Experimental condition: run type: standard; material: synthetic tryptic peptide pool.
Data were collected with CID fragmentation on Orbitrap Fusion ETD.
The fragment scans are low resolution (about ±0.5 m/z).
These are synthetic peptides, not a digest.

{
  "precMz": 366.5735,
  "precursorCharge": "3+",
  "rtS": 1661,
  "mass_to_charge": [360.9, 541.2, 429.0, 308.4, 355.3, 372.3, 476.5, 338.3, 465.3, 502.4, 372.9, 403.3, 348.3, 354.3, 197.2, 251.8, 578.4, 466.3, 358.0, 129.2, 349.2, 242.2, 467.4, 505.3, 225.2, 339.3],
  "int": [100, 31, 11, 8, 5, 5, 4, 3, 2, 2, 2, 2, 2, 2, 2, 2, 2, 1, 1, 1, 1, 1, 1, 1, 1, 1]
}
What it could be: {"QLLQIVKQK": "99%"}
Formula: C50H92N14O13
Calculated mass: 1096.6968 Da
Matched intensity: 70%
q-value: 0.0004
Precursor neutral mass: 1096.699 Da
Order not shown by the fragments: Q1-L2, V6-K9
Identified fragments: 502.4 y4, 308.4 y5^2, 372.3 y6^2, 429.0 y7^2, 355.3 b3, 338.3 b3-NH3, 465.3 b4-H2O, 360.9 p-H2O^3